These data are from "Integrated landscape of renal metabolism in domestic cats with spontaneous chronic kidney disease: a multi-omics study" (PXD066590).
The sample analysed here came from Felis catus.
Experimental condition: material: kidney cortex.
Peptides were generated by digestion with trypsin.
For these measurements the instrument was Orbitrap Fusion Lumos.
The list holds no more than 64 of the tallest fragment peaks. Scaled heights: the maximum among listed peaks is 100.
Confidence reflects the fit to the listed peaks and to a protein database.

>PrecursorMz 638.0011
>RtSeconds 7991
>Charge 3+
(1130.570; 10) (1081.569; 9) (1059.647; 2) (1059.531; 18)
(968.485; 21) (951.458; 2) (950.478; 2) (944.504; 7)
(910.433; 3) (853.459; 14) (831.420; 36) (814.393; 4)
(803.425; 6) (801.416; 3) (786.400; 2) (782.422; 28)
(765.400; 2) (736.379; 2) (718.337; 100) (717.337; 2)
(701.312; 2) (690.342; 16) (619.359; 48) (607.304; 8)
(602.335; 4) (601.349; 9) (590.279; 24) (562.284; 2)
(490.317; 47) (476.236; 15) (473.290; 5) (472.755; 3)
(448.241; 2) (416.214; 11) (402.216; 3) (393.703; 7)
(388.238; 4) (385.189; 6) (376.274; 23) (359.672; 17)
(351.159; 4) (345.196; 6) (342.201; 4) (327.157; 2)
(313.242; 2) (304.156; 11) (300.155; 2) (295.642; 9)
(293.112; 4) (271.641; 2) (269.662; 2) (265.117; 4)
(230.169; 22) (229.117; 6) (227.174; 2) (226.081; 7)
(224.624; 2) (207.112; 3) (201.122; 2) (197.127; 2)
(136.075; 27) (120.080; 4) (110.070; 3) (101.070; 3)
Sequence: [TMT6plex]-DMNQILDAYENK[TMT6plex] [confident, 99%]
Modified residues: a TMT 6/10/11-plex tag on the N-terminus and a TMT 6/10/11-plex tag on K12; Molecular formula: C77[13C]8H136N18[15N]2O27S; Share of listed intensity explained: 81%; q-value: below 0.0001; Protein: Tryptophan--tRNA ligase, cytoplasmic (WARS1, A0ABI7XNA1); Location: 147-158
Fragment matches: {"718.337": "b4", "619.359": "y3", "490.317": "y2", "831.420": "b5", "782.422": "y4", "136.075": "Y immonium", "590.279": "b3", "376.274": "y1", "230.169": "intact tag", "968.485": "y6", "1059.531": "b7", "690.342": "a4", "476.236": "b2", "853.459": "y5", "1130.570": "b8", "1081.569": "y7", "601.349": "y3-H2O", "944.504": "b6", "345.196": "b1", "803.425": "a5", "229.117": "internal LD", "473.290": "y2-NH3", "602.335": "y3-NH3", "265.117": "internal YE-CO", "342.201": "internal ILD", "814.393": "b5-NH3", "293.112": "internal YE", "101.070": "Q immonium", "701.312": "b4-NH3", "951.458": "y6-NH3", "300.155": "internal LDA", "227.174": "internal IL", "765.400": "y4-NH3", "950.478": "y6-H2O", "448.241": "a2", "201.122": "internal LD-CO", "562.284": "a3"}